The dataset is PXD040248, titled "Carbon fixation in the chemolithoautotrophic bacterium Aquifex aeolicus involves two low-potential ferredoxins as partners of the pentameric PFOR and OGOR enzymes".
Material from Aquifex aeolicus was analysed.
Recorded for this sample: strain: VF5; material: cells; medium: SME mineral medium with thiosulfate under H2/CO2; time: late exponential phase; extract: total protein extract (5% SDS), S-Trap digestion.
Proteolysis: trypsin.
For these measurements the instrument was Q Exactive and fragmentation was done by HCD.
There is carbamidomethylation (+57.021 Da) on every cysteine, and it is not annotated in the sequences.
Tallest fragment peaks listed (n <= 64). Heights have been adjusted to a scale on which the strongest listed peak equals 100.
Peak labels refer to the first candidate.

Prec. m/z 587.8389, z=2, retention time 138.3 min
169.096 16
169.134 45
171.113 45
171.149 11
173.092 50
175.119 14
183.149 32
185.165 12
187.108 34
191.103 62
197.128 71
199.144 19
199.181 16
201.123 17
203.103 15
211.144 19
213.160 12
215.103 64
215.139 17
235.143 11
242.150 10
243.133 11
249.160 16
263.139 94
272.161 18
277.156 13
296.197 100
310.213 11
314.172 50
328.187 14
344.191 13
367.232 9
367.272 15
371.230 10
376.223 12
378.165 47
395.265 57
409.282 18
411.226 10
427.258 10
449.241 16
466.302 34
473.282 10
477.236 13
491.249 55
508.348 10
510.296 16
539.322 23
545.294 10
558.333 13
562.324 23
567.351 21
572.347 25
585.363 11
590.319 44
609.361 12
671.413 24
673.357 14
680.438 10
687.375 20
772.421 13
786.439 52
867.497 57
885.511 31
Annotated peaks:
y2-18: 173.092
a2: 187.108
y2: 191.103
b2: 215.103
y3-18: 272.161
internal PVV: 296.197
internal LPV: 310.213
b3: 314.172
y4-18: 371.230
internal VYL: 376.223
internal DVY: 378.165
internal PVVV: 395.265
internal LPVV: 409.282
a4: 449.241
internal PVVVA: 466.302
b4: 477.236
internal DVYL: 491.249
a5: 562.324
y6-18: 567.351
y6: 585.363
b5: 590.319
y7-18: 680.438
b6: 687.375
b7: 786.439
b8-18: 867.497
b8: 885.511
Proposed peptide: VDVYLPVVVAT
Conf.: 0.99
Lower-ranked matches: nothing close
PTMs: none; Theoretical neutral mass: 1173.6645 Da; Mass error: -1.1 ppm; Explained intensity: 55%; Bonds covered: 8 of 10; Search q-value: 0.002; Protein match: Ferredoxin oxidoreductase alpha subunit (forA2, O67229); Residues: 172-182; Neutral mass: 1173.663 Da; Cleavage: one end was not made by the enzyme; Residues the ladder does not order: V1-D2, A10-T11